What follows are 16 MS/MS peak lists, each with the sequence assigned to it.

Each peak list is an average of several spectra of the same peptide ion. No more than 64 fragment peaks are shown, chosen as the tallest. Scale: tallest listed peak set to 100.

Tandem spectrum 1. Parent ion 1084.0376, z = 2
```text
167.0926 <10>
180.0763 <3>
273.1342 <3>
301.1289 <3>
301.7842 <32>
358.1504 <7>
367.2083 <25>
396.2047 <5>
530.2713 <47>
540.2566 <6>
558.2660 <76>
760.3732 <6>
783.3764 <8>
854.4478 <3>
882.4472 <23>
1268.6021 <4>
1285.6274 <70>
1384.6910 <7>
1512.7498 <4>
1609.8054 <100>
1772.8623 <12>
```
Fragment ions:
* 273.1342 = int HY-CO
* 301.1289 = int HY
* 358.1504 = int GHY
* 530.2713 = a5
* 540.2566 = b5-H2O
* 558.2660 = b5
* 760.3732 = y6
* 783.3764 = b8
* 854.4478 = a9
* 882.4472 = b9
* 1268.6021 = y12-NH3
* 1285.6274 = y12
* 1384.6910 = y13
* 1512.7498 = y15
* 1609.8054 = y16
* 1772.8623 = y17
Best hit: SLGHYPGAVPGNGTVHGEVYR - 90%
Backbone bonds with an ion: 6 of 20

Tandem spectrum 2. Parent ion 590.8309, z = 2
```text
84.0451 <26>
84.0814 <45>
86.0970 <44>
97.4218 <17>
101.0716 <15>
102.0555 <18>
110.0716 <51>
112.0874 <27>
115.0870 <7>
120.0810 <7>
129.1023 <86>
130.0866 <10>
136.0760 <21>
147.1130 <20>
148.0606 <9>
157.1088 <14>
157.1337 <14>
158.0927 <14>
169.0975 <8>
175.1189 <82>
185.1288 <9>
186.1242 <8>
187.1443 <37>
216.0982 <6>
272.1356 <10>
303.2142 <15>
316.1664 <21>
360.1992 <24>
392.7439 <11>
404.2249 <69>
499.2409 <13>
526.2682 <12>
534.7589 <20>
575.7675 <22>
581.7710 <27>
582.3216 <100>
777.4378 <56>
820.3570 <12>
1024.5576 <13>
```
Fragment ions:
* 86.0970 = imm(L/I)
* 110.0716 = imm(H)
* 112.0874 = imm(R-NH3)
* 157.1088 = y1-H2O
* 158.0927 = y1-NH3
* 175.1189 = y1
* 316.1664 = y3-NH3
* 404.2249 = y4
* 582.3216 = p-NH3^2
* 777.4378 = b7
* 1024.5576 = y10
Best hit: RILHAADATGR - 90%
Backbone bonds with an ion: 3 of 10

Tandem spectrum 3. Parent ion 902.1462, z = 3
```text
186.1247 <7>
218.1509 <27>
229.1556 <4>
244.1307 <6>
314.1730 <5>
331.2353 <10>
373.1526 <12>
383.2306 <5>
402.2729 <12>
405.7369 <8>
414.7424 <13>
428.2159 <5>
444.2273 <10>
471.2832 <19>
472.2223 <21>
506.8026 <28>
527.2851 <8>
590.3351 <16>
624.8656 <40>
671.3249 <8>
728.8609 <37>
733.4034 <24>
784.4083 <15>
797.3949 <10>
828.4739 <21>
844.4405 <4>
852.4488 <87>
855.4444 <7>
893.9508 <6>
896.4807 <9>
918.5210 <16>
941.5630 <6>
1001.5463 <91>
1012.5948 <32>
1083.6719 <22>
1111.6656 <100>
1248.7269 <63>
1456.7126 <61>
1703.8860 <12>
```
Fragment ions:
* 186.1247 = int KG
* 218.1509 = y2
* 331.2353 = y3
* 402.2729 = y4
* 405.7369 = b8-H2O^2
* 414.7424 = b8^2
* 471.2832 = b9^2
* 506.8026 = b10^2
* 590.3351 = y6
* 624.8656 = b12^2
* 671.3249 = y13-H2O^2
* 728.8609 = y14^2
* 797.3949 = y15^2
* 828.4739 = b8
* 852.4488 = b16^2
* 896.4807 = p-NH3^3
* 941.5630 = b9
* 1001.5463 = y10
* 1012.5948 = b10
* 1083.6719 = a11
* 1111.6656 = b11
* 1248.7269 = b12
* 1456.7126 = y14
* 1703.8860 = b16
Best hit: RGFGVPTLIAVHPENDPKGEGMAIAK - 90%
Backbone bonds with an ion: 10 of 25

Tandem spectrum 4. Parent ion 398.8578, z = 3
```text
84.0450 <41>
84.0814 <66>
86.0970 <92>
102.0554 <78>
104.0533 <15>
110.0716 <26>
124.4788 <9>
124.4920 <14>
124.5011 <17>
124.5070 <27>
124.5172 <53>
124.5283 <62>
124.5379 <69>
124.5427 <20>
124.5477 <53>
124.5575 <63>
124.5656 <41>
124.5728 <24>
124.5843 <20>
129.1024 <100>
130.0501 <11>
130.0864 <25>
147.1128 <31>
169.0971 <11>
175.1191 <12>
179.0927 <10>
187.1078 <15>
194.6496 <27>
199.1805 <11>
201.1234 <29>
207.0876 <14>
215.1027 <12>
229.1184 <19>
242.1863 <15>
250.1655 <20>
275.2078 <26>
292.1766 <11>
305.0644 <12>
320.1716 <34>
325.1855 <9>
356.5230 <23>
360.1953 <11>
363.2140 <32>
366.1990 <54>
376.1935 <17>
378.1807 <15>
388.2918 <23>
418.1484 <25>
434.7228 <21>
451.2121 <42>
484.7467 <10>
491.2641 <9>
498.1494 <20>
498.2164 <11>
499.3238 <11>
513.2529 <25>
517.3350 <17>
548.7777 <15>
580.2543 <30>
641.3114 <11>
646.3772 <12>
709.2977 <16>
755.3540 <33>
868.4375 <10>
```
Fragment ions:
* 84.0450 = imm(E-H2O)
* 84.0814 = imm(K-NH3)
* 86.0970 = imm(L/I)
* 102.0554 = imm(E)
* 104.0533 = imm(M)
* 110.0716 = imm(H)
* 129.1024 = y1-H2O
* 130.0864 = y1-NH3
* 147.1128 = y1
* 194.6496 = y3^2
* 207.0876 = b2-H3PO4
* 250.1655 = y4-H2O^2
* 275.2078 = y2
* 305.0644 = b2
* 320.1716 = b3-H3PO4
* 366.1990 = p-H3PO4^3
* 388.2918 = y3
* 418.1484 = b3
* 451.2121 = b4-H3PO4
* 499.3238 = y4-H2O
* 517.3350 = y4
* 580.2543 = b5-H3PO4
* 646.3772 = y5
* 709.2977 = b6-H3PO4
Best hit: S(+79.97)HLMEELKK - 99%
Backbone bonds with an ion: 7 of 8

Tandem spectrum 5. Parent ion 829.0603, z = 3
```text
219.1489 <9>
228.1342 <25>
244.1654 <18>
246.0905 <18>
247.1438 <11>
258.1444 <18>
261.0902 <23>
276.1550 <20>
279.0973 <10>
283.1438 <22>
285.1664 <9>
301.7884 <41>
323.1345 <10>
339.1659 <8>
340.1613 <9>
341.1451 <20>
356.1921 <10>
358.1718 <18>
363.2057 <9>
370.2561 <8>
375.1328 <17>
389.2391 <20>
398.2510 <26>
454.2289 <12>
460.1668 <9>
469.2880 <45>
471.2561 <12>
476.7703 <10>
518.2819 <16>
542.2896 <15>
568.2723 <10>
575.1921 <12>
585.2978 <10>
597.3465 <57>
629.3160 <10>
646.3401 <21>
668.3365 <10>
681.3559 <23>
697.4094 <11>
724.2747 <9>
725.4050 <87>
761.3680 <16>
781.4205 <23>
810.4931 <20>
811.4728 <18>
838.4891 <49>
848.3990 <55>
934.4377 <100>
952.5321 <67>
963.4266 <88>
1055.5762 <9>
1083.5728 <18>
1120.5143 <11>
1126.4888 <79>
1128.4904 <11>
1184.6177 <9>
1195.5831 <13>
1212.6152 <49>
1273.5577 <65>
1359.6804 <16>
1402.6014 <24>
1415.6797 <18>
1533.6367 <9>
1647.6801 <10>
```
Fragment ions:
* 228.1342 = int LN
* 246.0905 = int NM
* 258.1444 = y2-H2O
* 261.0902 = int ME
* 276.1550 = y2
* 279.0973 = int YD
* 285.1664 = b2
* 356.1921 = int QLN
* 363.2057 = b6^2
* 370.2561 = a3
* 375.1328 = int NME
* 389.2391 = y3
* 398.2510 = b3
* 460.1668 = int SDQE
* 469.2880 = b4
* 476.7703 = b8^2
* 518.2819 = y4
* 542.2896 = b9^2
* 597.3465 = b5
* 629.3160 = y5-NH3
* 646.3401 = y5
* 697.4094 = a6
* 725.4050 = b6
* 761.3680 = y6
* 810.4931 = a7
* 838.4891 = b7
* 848.3990 = y7
* 952.5321 = b8
* 963.4266 = y8
* 1055.5762 = a9
* 1083.5728 = b9
* 1126.4888 = y9
* 1184.6177 = a10
* 1195.5831 = b10-NH3
* 1212.6152 = b10
* 1273.5577 = y10
* 1359.6804 = b11
* 1402.6014 = y11
* 1533.6367 = y12
* 1647.6801 = y13
Best hit: RQLAQQLNMEFYDSDQEIEK - 99%
Backbone bonds with an ion: 17 of 19

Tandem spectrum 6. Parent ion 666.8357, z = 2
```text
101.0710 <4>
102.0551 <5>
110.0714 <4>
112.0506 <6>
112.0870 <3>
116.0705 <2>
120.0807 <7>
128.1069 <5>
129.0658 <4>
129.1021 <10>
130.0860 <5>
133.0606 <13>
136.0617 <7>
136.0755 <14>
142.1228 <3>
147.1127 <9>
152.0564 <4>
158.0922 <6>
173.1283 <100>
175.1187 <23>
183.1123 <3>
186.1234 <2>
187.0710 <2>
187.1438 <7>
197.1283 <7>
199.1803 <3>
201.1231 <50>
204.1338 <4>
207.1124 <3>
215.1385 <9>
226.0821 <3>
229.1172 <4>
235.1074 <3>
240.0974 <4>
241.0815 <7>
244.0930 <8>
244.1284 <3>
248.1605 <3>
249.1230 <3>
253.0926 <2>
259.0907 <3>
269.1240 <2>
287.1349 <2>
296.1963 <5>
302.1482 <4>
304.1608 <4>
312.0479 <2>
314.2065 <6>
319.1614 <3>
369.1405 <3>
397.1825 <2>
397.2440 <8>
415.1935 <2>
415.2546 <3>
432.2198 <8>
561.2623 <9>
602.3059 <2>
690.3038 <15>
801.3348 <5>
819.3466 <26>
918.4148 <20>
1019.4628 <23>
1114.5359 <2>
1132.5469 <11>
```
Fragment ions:
* 101.0710 = imm(Q)
* 102.0551 = imm(E)
* 112.0870 = imm(R-NH3)
* 158.0922 = y1-NH3
* 173.1283 = a2
* 175.1187 = y1
* 183.1123 = b2-H2O
* 187.1438 = int LT-CO
* 197.1283 = int LT-H2O
* 201.1231 = b2
* 215.1385 = int LT
* 229.1172 = int VE
* 241.0815 = int EE-H2O
* 259.0907 = int EE
* 287.1349 = y2-NH3
* 296.1963 = b3-H2O
* 304.1608 = y2
* 314.2065 = b3
* 397.2440 = b4-H2O
* 415.1935 = y3-NH3
* 415.2546 = b4
* 432.2198 = y3
* 561.2623 = y4
* 690.3038 = y5
* 801.3348 = y6-H2O
* 819.3466 = y6
* 918.4148 = y7
* 1019.4628 = y8
* 1114.5359 = y9-H2O
* 1132.5469 = y9
Best hit: SILTVEEEQER - 99%
Backbone bonds with an ion: 9 of 10

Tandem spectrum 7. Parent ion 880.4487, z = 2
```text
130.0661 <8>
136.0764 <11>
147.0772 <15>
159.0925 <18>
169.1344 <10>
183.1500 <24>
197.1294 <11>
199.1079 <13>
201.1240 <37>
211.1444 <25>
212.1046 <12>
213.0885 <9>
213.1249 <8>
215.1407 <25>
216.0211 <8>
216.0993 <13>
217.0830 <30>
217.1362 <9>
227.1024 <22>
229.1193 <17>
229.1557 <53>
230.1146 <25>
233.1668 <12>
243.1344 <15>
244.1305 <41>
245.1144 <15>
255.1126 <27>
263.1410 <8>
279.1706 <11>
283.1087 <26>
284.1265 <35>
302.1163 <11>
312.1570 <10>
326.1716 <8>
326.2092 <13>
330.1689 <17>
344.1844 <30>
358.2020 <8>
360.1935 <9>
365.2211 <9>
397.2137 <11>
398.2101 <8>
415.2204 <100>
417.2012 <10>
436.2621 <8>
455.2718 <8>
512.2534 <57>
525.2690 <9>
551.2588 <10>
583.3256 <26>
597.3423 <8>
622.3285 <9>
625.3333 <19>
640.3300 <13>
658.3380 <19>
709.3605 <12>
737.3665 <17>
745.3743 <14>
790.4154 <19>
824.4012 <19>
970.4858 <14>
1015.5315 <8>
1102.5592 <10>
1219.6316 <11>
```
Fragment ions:
* 159.0925 = imm(W)
* 217.0830 = b2
* 279.1706 = y2
* 312.1570 = b3-H2O
* 330.1689 = b3
* 417.2012 = b4
* 640.3300 = b6-H2O
* 658.3380 = b6
* 745.3743 = b7
* 790.4154 = y6
* 970.4858 = b9
* 1015.5315 = y8
* 1102.5592 = y9
Best hit: SELSQLSPQPLWDIF - 99%
Backbone bonds with an ion: 7 of 14

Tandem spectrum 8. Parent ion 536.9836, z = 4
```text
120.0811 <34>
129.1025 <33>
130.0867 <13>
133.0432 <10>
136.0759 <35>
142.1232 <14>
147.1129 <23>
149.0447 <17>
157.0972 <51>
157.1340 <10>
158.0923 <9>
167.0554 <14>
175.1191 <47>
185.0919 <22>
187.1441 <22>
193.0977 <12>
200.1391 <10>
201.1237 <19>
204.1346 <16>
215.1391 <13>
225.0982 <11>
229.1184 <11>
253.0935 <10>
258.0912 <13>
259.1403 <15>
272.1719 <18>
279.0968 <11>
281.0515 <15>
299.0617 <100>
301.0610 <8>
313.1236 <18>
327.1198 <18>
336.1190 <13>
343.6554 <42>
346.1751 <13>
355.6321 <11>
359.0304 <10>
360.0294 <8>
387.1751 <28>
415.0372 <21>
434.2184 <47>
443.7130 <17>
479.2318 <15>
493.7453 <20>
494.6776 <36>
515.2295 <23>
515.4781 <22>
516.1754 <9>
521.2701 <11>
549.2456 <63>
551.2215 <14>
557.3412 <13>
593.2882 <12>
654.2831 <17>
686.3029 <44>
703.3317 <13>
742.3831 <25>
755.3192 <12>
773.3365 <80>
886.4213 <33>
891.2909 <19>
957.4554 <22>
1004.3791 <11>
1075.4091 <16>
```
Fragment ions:
* 133.0432 = imm(C(cam))
* 136.0759 = imm(Y)
* 157.0972 = a2
* 158.0923 = y1-NH3
* 175.1191 = y1
* 185.0919 = b2
* 201.1237 = int LS
* 225.0982 = int SH
* 229.1184 = int DL
* 253.0935 = int HD
* 258.0912 = int PC(+57.02)
* 279.0968 = int YD
* 336.1190 = int GYD
* 343.6554 = y5^2
* 387.1751 = y6^2
* 434.2184 = y3
* 443.7130 = y7^2
* 479.2318 = y8^2
* 515.2295 = y17^4
* 515.4781 = y17^4 iso1
* 516.1754 = int PC(+57.02)EE
* 549.2456 = y4
* 593.2882 = y10^2
* 654.2831 = y16^3
* 686.3029 = y5
* 703.3317 = y12^2
* 755.3192 = y6-H2O
* 773.3365 = y6
* 886.4213 = y7
* 957.4554 = y8
Best hit: SPC(+57.02)EEHGYDLALSHDQMR - 99%
Backbone bonds with an ion: 11 of 17

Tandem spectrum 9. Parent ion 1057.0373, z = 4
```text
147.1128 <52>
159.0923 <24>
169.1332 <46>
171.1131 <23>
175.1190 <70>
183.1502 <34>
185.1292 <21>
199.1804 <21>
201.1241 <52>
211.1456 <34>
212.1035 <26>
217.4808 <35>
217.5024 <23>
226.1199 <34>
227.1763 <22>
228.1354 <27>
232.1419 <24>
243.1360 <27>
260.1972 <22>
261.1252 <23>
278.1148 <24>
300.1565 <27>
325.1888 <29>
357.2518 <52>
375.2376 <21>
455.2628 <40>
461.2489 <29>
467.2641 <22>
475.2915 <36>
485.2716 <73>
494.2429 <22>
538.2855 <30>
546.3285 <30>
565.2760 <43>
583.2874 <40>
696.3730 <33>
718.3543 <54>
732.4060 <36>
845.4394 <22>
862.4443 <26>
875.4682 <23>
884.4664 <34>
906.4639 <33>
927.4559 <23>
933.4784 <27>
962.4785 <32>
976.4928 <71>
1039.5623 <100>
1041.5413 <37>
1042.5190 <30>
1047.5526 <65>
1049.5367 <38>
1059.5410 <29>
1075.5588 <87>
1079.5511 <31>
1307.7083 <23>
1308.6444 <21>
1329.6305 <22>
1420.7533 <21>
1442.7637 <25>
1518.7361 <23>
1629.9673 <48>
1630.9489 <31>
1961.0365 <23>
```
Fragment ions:
* 175.1190 = y1
* 232.1419 = y2
* 461.2489 = y4
* 475.2915 = int LFTI
* 538.2855 = b10^2
* 718.3543 = y6
* 862.4443 = b8
* 976.4928 = b9
* 1047.5526 = a10
* 1049.5367 = y18^2
* 1075.5588 = b10
* 1079.5511 = y9
* 1420.7533 = y12
* 1518.7361 = y28-NH3^2
* 1961.0365 = y17
Best hit: RLATEFSGNVPVLNAGDGSNQHPTQTLLDLFTIQETQGR - 90%
Backbone bonds with an ion: 11 of 38

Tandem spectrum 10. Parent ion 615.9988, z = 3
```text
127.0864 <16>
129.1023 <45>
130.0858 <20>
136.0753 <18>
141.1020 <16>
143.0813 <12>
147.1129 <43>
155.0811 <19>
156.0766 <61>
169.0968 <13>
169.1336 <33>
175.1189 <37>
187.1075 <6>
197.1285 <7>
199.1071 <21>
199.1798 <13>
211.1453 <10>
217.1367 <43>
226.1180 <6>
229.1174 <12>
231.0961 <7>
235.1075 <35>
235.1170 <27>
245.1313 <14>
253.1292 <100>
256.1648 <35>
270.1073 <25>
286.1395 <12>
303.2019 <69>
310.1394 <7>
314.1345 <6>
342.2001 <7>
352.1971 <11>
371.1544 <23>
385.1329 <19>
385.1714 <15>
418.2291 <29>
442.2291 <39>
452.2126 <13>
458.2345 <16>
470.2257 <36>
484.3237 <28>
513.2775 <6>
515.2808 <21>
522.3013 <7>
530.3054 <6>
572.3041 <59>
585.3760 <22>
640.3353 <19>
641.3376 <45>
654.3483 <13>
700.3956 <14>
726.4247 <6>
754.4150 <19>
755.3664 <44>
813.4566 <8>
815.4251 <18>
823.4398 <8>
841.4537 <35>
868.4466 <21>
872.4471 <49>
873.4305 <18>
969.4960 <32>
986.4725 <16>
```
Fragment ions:
* 127.0864 = b2-NH3^2
* 156.0766 = y1
* 235.1170 = y2-H2O
* 253.1292 = y2
* 286.1395 = int DVA
* 352.1971 = y3
* 385.1714 = int PATD
* 513.2775 = b4
* 522.3013 = y5
* 641.3376 = b5
* 726.4247 = a6
* 754.4150 = b6
* 813.4566 = a7
* 823.4398 = b7-H2O
* 841.4537 = b7
Best hit: RLENQLSPATDVAVVPH - 99%
Backbone bonds with an ion: 8 of 16

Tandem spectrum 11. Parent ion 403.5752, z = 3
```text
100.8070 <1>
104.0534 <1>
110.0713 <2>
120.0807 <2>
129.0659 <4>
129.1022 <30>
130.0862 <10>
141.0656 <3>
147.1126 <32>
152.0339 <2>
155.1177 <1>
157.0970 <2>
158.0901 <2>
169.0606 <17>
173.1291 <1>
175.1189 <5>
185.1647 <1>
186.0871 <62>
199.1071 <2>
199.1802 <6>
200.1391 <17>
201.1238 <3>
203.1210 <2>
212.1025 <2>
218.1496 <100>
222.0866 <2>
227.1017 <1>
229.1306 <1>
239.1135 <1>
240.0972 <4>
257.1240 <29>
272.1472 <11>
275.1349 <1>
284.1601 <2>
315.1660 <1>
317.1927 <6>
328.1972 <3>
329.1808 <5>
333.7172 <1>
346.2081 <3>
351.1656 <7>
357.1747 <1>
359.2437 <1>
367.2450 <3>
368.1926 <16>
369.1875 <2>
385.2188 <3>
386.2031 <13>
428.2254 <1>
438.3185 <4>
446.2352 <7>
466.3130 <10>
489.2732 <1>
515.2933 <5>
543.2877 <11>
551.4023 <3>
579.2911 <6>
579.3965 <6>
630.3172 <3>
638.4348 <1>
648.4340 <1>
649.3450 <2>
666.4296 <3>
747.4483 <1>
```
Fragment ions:
* 158.0901 = y1-NH3
* 175.1189 = y1
* 229.1306 = y2-NH3
* 272.1472 = y5^2
* 317.1927 = y3
* 333.7172 = b6^2
* 367.2450 = b3
* 428.2254 = y4-H2O
* 438.3185 = a4
* 446.2352 = y4
* 466.3130 = b4
* 543.2877 = y5
* 551.4023 = a5
* 579.3965 = b5
* 630.3172 = y6
* 638.4348 = a6
* 666.4296 = b6
Best hit: RPLVLSPEAAR - 90%
Backbone bonds with an ion: 7 of 10

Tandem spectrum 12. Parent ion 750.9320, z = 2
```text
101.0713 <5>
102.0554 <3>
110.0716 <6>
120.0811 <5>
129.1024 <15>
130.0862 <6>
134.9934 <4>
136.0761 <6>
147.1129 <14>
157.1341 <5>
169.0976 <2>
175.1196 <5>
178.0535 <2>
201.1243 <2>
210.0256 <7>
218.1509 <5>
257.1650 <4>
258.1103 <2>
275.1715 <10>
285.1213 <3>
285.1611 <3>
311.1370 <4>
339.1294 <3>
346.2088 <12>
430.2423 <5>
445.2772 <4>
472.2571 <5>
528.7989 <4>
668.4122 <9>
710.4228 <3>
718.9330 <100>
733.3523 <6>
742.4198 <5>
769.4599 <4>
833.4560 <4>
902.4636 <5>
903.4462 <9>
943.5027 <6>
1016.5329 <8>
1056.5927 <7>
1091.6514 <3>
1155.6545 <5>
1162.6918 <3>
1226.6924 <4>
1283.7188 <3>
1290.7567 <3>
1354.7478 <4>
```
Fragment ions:
* 129.1024 = y1-H2O
* 130.0862 = y1-NH3
* 147.1129 = y1
* 201.1243 = y2-NH3
* 218.1509 = y2
* 257.1650 = y3-H2O
* 275.1715 = y3
* 346.2088 = y4
* 445.2772 = y5
* 472.2571 = b9^2
* 528.7989 = b10^2
* 668.4122 = b6
* 718.9330 = p-CH4SO^2
* 742.4198 = p-NH3^2
* 769.4599 = y9-CH4SO
* 833.4560 = y9
* 943.5027 = b9
* 1056.5927 = b10
* 1091.6514 = b11-CH4SO
* 1155.6545 = b11
* 1162.6918 = b12-CH4SO
* 1226.6924 = b12
* 1283.7188 = b13
* 1290.7567 = b14-CH4SO
* 1354.7478 = b14
Best hit: RVLALDM(+15.99)GALVAGAK - 99%
Backbone bonds with an ion: 7 of 14

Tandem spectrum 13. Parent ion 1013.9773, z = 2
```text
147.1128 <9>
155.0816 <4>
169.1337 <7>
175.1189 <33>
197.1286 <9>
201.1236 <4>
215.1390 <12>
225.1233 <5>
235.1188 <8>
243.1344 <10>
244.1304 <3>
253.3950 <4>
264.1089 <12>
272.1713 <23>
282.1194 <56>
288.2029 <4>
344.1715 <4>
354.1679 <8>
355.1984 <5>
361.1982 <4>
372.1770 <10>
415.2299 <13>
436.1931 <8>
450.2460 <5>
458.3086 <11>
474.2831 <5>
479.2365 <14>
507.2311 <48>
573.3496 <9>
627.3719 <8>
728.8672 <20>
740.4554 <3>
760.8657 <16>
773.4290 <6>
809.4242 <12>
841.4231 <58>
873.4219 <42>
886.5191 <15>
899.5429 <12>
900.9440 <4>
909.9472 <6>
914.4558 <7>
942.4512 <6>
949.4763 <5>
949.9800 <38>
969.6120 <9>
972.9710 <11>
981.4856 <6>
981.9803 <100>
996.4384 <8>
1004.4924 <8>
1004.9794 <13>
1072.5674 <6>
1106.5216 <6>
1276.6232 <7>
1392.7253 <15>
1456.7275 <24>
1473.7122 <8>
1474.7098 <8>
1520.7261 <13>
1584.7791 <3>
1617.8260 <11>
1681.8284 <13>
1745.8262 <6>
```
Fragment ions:
* 175.1189 = y1
* 264.1089 = b3-H2O
* 282.1194 = b3
* 344.1715 = y2-NH3
* 361.1982 = y2
* 436.1931 = b5
* 474.2831 = y3
* 479.2365 = a6
* 507.2311 = b6
* 573.3496 = y4
* 728.8672 = y13-CH4SO^2
* 760.8657 = y13^2
* 773.4290 = y6
* 841.4231 = y16-CH4SO^2
* 873.4219 = y16^2
* 886.5191 = y7
* 981.9803 = p-CH4SO^2
* 1004.9794 = p-H2O^2
* 1072.5674 = y9
* 1276.6232 = y11
* 1456.7275 = y13-CH4SO
* 1520.7261 = y13
* 1584.7791 = y15-CH4SO
* 1681.8284 = y16-CH4SO
* 1745.8262 = y16
Best hit: SGHPGAPM(+15.99)GM(+15.99)ADIAEVLWR - 99%
Backbone bonds with an ion: 11 of 18

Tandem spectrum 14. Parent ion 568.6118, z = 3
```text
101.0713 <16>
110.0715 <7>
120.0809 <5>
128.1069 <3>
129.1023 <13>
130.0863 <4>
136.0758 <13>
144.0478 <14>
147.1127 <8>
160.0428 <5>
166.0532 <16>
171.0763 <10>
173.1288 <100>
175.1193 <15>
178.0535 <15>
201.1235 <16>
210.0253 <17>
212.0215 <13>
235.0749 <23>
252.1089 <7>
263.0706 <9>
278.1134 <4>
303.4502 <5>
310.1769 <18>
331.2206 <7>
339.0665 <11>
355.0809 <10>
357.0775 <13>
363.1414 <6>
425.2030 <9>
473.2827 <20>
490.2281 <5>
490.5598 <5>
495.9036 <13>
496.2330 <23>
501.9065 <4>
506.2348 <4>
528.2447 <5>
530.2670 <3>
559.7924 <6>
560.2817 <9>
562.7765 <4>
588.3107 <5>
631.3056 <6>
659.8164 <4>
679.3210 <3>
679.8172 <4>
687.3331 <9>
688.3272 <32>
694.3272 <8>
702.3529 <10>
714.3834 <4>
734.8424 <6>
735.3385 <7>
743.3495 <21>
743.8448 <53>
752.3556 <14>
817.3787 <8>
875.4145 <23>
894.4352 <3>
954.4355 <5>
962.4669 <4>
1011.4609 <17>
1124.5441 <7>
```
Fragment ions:
* 101.0713 = imm(Q)
* 110.0715 = imm(H)
* 173.1288 = a2
* 175.1193 = y1
* 201.1235 = b2
* 252.1089 = int GGH
* 473.2827 = y5
* 501.9065 = y15^3
* 506.2348 = y10^2
* 562.7765 = y11^2
* 588.3107 = y6
* 631.3056 = y12^2
* 659.8164 = y13^2
* 679.3210 = y14-H2O^2
* 679.8172 = y14-NH3^2
* 688.3272 = y14^2
* 702.3529 = y7
* 743.3495 = y15-H2O^2
* 743.8448 = y15-NH3^2
* 752.3556 = y15^2
* 817.3787 = y8
* 954.4355 = y9
* 1011.4609 = y10
* 1124.5441 = y11
Best hit: SIQGGHLGHDNN(+0.98)GGIAR - 98%
Backbone bonds with an ion: 12 of 16

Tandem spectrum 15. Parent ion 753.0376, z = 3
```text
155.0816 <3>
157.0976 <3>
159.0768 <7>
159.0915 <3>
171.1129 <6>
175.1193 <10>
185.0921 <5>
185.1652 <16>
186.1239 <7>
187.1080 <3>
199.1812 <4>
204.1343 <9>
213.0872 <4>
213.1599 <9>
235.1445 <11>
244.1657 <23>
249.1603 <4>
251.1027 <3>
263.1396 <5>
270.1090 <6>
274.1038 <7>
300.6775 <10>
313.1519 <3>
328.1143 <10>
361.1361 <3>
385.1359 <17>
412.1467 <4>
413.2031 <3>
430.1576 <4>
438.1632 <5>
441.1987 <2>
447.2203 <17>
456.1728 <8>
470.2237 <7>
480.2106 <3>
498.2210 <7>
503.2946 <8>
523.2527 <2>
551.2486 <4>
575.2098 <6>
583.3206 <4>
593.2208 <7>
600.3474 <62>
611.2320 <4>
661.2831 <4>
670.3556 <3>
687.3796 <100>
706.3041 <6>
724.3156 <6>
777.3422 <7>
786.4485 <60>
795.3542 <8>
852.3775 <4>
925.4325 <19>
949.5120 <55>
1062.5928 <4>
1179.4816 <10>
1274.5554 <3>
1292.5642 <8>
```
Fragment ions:
* 159.0768 = b2
* 175.1193 = y1
* 274.1038 = b3
* 361.1361 = b4
* 430.1576 = b5-H2O
* 503.2946 = y4
* 593.2208 = b6-H2O
* 611.2320 = b6
* 706.3041 = b7-H2O
* 724.3156 = b7
* 777.3422 = b8-H2O
* 795.3542 = b8
* 852.3775 = b9
* 1179.4816 = b12
* 1274.5554 = b13-H2O
* 1292.5642 = b13
Best hit: SADSSYLAGPDDIYVSLSQIR - 99%
Backbone bonds with an ion: 11 of 20

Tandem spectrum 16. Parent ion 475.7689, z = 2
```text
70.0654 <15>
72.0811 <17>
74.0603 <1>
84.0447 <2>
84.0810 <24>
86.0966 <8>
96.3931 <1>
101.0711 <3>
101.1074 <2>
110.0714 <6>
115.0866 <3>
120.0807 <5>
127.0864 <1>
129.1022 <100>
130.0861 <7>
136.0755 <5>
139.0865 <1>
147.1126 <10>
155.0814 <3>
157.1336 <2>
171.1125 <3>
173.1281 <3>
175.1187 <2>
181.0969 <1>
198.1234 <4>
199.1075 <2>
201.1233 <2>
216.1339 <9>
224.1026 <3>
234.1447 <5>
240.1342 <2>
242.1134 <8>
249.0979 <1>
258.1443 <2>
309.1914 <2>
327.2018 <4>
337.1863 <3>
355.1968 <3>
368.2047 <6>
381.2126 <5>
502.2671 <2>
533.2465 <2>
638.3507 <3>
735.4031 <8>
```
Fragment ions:
* 70.0654 = imm(P)
* 84.0810 = imm(K-NH3)
* 86.0966 = imm(L/I)
* 101.1074 = imm(K)
* 120.0807 = imm(F)
* 129.1022 = y1-H2O
* 130.0861 = y1-NH3
* 147.1126 = y1
* 198.1234 = b2-H2O
* 199.1075 = b2-NH3
* 216.1339 = b2
* 224.1026 = int PGS-H2O
* 234.1447 = y2
* 240.1342 = int GSL-H2O
* 242.1134 = int PGS
* 258.1443 = int GSL
* 355.1968 = int PGSL
* 368.2047 = y7^2
* 381.2126 = y3
* 502.2671 = int PGSLF
* 638.3507 = y6
* 735.4031 = y7
Best hit: SKPGSLFSK - 99%
Backbone bonds with an ion: 5 of 8

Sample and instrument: organism=Escherichia coli. Precursors were fragmented using HCD.